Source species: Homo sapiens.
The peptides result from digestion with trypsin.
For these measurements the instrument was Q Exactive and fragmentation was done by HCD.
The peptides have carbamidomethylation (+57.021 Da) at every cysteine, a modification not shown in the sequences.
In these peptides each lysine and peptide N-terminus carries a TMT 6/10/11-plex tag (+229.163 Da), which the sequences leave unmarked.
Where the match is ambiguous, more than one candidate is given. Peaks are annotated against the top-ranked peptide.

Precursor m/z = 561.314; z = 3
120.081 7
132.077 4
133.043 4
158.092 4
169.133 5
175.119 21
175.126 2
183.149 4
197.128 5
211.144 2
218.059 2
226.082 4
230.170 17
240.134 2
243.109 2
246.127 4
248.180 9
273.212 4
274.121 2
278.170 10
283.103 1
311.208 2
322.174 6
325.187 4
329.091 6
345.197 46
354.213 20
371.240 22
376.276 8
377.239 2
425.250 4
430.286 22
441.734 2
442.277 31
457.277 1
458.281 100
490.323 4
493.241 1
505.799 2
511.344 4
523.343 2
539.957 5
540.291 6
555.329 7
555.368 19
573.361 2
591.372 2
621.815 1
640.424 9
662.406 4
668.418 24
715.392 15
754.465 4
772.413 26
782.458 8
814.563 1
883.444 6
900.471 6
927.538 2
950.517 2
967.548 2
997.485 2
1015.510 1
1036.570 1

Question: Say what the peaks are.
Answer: Imm-C(cam) 133.04, y1-NH3+ 158.09, internal-PV-CO 169.13, y1+ 175.12, internal-IP-CO 183.15, internal-PV 197.13, internal-IP 211.14, internal-GC 218.06, tag ion 230.17, internal-NQ 243.11, internal-CL-CO 246.13, internal-CL 274.12, internal-PLN 325.19, b1+ 345.20, y3-NH3+ 354.21, y3+ 371.24, y4-NH3+ 425.25, a2+ 430.29, y4+ 442.28, b2+ 458.28, b3+ 555.33, a4+ 640.42, b4+ 668.42, y6+ 715.39, a5+ 754.47, y7+ 772.41, b5+ 782.46, y8-NH3+ 883.44, y8+ 900.47, b7-NH3+ 950.52, b7+ 967.55, y9-NH3+ 997.49

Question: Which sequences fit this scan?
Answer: DIPLNQGCLAPVR [secure, 99%]

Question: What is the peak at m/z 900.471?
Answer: The peak at m/z 900.471 belongs to y8+, i.e. the last 8 residues (QGCLAPVR), charge 1+.

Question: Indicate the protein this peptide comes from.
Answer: 5-oxoprolinase (OPLAH, O14841), residues 1046 to 1058.

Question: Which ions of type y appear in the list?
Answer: y1, y3, y4, y6, y7 and y8.